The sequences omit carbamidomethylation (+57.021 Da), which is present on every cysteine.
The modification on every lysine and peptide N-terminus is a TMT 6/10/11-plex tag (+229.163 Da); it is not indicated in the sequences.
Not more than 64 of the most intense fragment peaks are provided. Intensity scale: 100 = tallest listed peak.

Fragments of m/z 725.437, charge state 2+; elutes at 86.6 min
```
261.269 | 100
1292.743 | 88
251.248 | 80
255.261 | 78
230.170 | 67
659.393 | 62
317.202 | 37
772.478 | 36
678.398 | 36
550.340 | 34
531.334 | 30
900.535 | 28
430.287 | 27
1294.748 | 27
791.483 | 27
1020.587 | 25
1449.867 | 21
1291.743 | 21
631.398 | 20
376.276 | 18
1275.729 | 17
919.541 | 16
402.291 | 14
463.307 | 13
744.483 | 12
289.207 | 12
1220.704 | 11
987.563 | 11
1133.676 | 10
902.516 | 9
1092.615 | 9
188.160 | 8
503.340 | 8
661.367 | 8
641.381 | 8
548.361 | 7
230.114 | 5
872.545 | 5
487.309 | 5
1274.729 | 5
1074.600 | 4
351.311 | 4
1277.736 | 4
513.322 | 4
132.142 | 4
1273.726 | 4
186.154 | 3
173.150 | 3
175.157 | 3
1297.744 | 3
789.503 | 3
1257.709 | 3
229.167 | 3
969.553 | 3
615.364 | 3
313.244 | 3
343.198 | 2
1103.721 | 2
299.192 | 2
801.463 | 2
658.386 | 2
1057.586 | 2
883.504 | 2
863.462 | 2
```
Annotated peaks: y1 +K = 376.276; y2 +S = 463.307; y3 +S = 550.340; y4 +Q = 678.398; y5 +I = 791.483; y6 +Q = 919.541; y7 +T = 1020.587; y8 +I = 1133.676; b1 +S = 317.202; b2 +I = 430.287; b3 +T = 531.334; b4 +Q = 659.393; b5 +I = 772.478; b6 +Q = 900.535; b7 +S = 987.563; b8 +S = 1074.600; y4-NH3 = 661.367; y6-NH3 = 902.516; b3-H2O = 513.322; b4-H2O = 641.381; b6-NH3 = 883.504; b7-H2O = 969.553; a1 = 289.207; a2 = 402.291; a3 = 503.340; a4 = 631.398; a5 = 744.483; a6 = 872.545; prec = 1449.867; internal-TQ = 230.114; internal-ITQ = 343.198; tag ion = 230.170
Best hit: SITQIQSSK 0.99
Taxon: Mytilus galloprovincialis
Order not shown by the fragments: none

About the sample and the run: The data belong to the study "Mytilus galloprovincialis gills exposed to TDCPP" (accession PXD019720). Material from Mytilus galloprovincialis was analysed. The sample: run type: fraction series; material: gills; mixed conditions: control, solvent control (acetone) and TDCPP 10 µg/L at 7 and 28 days; extract: high pH reversed-phase peptide fraction; fraction: fraction 6. Digestion enzyme: trypsin. Source instrument: LTQ Orbitrap Elite.